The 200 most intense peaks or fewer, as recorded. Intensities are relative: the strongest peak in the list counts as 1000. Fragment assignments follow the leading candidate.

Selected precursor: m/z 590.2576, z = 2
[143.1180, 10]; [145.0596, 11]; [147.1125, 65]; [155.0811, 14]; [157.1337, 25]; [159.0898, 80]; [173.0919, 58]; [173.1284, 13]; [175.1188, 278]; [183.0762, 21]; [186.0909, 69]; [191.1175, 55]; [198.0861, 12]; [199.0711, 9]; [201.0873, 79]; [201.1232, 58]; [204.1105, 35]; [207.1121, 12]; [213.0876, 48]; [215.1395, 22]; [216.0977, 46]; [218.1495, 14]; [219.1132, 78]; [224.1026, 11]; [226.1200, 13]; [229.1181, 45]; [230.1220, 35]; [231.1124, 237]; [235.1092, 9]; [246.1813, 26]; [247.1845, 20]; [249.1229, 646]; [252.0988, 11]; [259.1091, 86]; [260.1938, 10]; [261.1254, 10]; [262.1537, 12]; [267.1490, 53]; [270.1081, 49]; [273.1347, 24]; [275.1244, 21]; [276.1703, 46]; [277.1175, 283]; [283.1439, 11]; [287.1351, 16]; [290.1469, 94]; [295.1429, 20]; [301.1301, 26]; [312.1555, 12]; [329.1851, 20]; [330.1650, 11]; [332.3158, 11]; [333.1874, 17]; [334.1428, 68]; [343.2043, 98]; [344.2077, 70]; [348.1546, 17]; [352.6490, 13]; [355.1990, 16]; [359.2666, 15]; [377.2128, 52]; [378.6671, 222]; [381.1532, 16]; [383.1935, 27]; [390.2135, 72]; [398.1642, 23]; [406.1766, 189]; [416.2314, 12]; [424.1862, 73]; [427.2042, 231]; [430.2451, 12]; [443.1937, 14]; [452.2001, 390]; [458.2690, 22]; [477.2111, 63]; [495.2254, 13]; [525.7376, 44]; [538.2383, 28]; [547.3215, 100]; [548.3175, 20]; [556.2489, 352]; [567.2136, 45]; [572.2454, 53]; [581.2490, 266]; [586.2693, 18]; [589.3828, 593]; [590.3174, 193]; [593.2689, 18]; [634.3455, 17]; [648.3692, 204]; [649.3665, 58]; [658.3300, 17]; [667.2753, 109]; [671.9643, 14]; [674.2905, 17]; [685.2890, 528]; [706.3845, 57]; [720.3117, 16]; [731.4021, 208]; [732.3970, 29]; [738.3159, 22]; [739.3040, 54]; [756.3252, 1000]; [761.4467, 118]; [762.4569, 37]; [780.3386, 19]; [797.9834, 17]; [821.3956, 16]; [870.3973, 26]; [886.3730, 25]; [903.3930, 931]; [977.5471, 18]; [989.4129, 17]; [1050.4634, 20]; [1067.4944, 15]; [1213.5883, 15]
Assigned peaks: 173.09 = AE-CO internal, 175.12 = y1, 183.08 = AE-H2O internal, 191.12 = FA-CO internal, 201.09 = AE internal, 219.11 = FA internal, 249.12 = a2, 259.11 = b2-H2O, 267.15 = FF-CO internal, 277.12 = b2, 290.15 = y2, 295.14 = FF internal, 334.14 = y5-H2O(2+), 348.15 = FAE internal, 378.67 = y6(2+), 406.18 = b3-H2O, 424.19 = b3, 427.20 = y3, 443.19 = y7-H2O(2+), 452.20 = y7(2+), 477.21 = b4-H2O, 495.23 = b4, 525.74 = y8(2+), 538.24 = y4-H2O, 556.25 = y4, 581.25 = p-H2O(2+), 667.28 = y5-H2O, 685.29 = y5, 738.32 = y6-H2O, 739.30 = y6-NH3, 756.33 = y6, 886.37 = y7-NH3, 903.39 = y7, 1050.46 = y8
ID: EFFAEEHDR (very high)
PTMs: none; Theoretical neutral mass: 1178.4993 Da; Precursor error: +1.2 ppm; Share of listed intensity explained: 64%; Bond coverage: 8 of 8; Neutral mass: 1178.501 Da; Stretches of unproven order: none

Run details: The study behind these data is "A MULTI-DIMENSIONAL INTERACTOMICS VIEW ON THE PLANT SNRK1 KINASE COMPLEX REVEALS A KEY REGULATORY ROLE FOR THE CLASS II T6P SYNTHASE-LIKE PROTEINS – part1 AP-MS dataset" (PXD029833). Sample species: Arabidopsis thaliana. The sample was digested using trypsin.